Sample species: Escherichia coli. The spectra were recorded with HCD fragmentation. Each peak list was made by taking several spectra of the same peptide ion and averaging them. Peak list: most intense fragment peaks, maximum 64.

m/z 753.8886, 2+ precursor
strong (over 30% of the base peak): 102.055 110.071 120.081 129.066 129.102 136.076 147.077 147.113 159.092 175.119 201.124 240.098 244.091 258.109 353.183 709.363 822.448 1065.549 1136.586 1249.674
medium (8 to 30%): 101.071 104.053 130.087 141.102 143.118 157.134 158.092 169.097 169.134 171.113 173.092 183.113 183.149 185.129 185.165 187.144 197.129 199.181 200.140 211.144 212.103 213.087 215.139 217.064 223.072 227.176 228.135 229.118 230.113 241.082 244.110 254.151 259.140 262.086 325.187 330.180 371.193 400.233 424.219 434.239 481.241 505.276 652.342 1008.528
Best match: EQLAGWLGFASATR
Posterior probability: 99%
Mods: none | Chemical formula: C68H103N19O20 | Calculated mass: 1505.7627 Da | From protein: Argininosuccinate lyase (argH, P11447) | Residues: 210-223 | Order not fixed by the main ion series: E1-Q2, S11-T13
Peak labels:
Imm-Q	101.071
a1	102.055
Imm-F	120.081
internal AG	129.066
internal LG-CO	143.118
internal LA-CO	157.134
y1-NH3	158.092
Imm-W	159.092
internal LG	171.113
internal AT	173.092
y1	175.119
internal LA	185.129
a2	230.113
b2-H2O	240.098
b2-NH3	241.082
internal GW	244.110
b2	258.109
y2-NH3	259.140
y3-NH3	330.180
b3-H2O	353.183
b3	371.193
b4-H2O	424.219
y4	434.239
b5-H2O	481.241
y5	505.276
y6	652.342
y7	709.363
y8	822.448
y9	1008.528
y10	1065.549
y11	1136.586
y12	1249.674